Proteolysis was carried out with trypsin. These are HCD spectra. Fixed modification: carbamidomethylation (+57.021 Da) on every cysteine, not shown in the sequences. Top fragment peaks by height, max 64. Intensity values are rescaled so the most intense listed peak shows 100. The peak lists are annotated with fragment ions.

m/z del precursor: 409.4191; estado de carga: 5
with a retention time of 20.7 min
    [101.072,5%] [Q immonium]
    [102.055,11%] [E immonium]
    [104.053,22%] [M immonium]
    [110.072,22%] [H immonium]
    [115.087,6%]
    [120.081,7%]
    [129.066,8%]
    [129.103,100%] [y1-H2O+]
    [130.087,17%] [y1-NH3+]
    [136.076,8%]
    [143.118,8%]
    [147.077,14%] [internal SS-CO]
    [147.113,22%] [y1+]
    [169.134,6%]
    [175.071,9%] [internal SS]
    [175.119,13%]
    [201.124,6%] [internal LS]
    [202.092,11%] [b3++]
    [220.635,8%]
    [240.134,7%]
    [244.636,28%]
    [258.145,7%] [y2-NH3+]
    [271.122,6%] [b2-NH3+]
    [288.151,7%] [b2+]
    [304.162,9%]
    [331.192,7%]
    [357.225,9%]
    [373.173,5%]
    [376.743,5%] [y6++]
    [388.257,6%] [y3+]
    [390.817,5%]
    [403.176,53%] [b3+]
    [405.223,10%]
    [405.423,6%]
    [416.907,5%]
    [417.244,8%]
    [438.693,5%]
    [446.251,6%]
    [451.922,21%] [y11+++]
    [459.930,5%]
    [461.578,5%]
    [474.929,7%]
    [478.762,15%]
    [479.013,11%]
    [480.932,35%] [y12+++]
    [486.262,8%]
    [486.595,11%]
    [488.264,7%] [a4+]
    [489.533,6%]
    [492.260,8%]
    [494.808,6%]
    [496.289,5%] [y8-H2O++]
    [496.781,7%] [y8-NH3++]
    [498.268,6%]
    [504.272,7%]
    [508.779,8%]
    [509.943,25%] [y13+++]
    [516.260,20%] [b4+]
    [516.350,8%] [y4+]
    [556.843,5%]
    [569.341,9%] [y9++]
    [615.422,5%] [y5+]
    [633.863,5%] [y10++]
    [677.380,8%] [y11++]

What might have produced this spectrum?
MRDLSSSEKQEHVKLQK
Estimated probability: 99%
Runners-up: -

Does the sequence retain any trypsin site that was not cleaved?
After R2, K9 and K14; 3 in total.

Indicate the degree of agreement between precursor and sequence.
The expected m/z is 409.4189, making the error +0.6 ppm.

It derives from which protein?
Dynactin subunit 1 (DCTN1, Q14203), residues 377 to 393.